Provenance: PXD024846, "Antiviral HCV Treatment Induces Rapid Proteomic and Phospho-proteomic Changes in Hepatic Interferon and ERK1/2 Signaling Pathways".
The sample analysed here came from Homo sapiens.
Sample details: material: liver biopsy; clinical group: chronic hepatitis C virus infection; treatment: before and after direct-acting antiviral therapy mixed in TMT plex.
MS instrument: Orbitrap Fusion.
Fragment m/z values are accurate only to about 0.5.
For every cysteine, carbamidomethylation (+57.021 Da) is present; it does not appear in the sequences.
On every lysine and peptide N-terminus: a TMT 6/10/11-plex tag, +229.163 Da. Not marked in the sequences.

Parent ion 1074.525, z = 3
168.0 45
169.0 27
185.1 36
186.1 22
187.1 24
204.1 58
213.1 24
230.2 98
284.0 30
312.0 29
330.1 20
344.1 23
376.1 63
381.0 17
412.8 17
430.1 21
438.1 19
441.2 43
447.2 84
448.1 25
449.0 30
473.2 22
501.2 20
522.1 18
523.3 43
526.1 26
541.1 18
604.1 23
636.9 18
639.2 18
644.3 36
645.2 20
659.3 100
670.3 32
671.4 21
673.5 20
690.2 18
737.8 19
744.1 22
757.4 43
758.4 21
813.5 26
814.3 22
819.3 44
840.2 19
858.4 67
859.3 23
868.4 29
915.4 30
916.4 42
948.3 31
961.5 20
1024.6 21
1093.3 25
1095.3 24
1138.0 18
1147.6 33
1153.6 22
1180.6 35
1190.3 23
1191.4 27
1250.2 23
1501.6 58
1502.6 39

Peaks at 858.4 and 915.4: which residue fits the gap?
A gap of 57.0 fits glycine (G), residue mass 57.0.

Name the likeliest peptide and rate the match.
LEGDLTGPS(+79.97)VDVEVPDVELECPDAK [0.98]

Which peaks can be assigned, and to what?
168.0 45 ?
169.0 27 ?
185.1 36 ?
186.1 22 ?
187.1 24 ?
204.1 58 ?
213.1 24 ?
230.2 98 ?
284.0 30 ?
312.0 29 ?
330.1 20 y4^2
344.1 23 ?
376.1 63 y1
381.0 17 ?
412.8 17 ?
430.1 21 y2-17 or b6^2
438.1 19 ?
441.2 43 ?
447.2 84 y2
448.1 25 y2+i
449.0 30 ?
473.2 22 ?
501.2 20 a3
522.1 18 ?
523.3 43 ?
526.1 26 ?
541.1 18 ?
604.1 23 ?
636.9 18 ?
639.2 18 ?
644.3 36 b4
645.2 20 b4+i
659.3 100 y4
670.3 32 ?
671.4 21 ?
673.5 20 ?
690.2 18 ?
737.8 19 b12-18^2
744.1 22 ?
757.4 43 b5
758.4 21 b5+i
813.5 26 ?
814.3 22 ?
819.3 44 y5
840.2 19 ?
858.4 67 b6
859.3 23 b6+i
868.4 29 ?
915.4 30 b7
916.4 42 ?
948.3 31 y6
961.5 20 ?
1024.6 21 ?
1093.3 25 ?
1095.3 24 ?
1138.0 18 b19^2
1147.6 33 ?
1153.6 22 ?
1180.6 35 b10-98
1190.3 23 ?
1191.4 27 ?
1250.2 23 ?
1501.6 58 y11
1502.6 39 y11+i